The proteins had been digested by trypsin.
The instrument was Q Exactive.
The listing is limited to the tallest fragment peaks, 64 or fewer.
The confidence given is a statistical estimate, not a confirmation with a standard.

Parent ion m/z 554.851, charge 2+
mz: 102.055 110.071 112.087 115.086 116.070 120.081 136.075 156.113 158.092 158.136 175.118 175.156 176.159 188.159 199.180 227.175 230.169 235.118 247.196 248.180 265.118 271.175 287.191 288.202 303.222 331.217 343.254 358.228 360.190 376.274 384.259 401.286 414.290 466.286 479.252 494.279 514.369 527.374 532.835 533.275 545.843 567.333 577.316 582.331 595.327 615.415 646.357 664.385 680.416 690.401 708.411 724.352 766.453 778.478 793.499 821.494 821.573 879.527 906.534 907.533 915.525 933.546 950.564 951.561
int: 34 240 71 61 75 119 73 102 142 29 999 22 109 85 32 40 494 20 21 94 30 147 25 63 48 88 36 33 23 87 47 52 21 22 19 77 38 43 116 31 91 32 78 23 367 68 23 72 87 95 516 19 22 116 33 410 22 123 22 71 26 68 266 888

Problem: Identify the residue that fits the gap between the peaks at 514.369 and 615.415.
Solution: The separation is 101.046, consistent with threonine (T) at residue mass 101.048.

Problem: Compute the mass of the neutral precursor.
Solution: 1107.687 Da. Working: subtract the proton mass 1.00728 from the m/z, then multiply by 2.

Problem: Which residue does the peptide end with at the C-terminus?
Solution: Arginine, written R.

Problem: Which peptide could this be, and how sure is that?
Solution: [TMT6plex]-TYTIIIR
Confidence in the match: 90%
Alternatives: [TMT6plex]-TYTIILR - 5%
I/L variants: identical fragment masses.

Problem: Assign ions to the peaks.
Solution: 175.12 -> y(1), 288.20 -> y(2), 401.29 -> y(3), 514.37 -> y(4), 615.42 -> y(5), 778.48 -> y(6), 331.22 -> b(1), 494.28 -> b(2), 595.33 -> b(3), 708.41 -> b(4), 821.49 -> b(5), 158.09 -> y(1)-NH3, 271.18 -> y(2)-NH3, 384.26 -> y(3)-NH3, 577.32 -> b(3)-H2O, 690.40 -> b(4)-H2O, 303.22 -> a(1), 466.29 -> a(2), 567.33 -> a(3), 680.42 -> a(4), 793.50 -> a(5), 545.84 -> precursor-H2O²⁺, 199.18 -> int II-CO, 227.18 -> int II, 265.12 -> int YT, 112.09 -> immonium R-NH3, 136.08 -> immonium Y, 230.17 -> intact tag

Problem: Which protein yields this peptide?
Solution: 26S proteasome regulatory subunit RPN3 (NEMVEDRAFT_v1g233482, A7SQQ7), residues 353 to 359 (not unique: other genes encoding it, 3).

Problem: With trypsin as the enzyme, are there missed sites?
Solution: None were missed.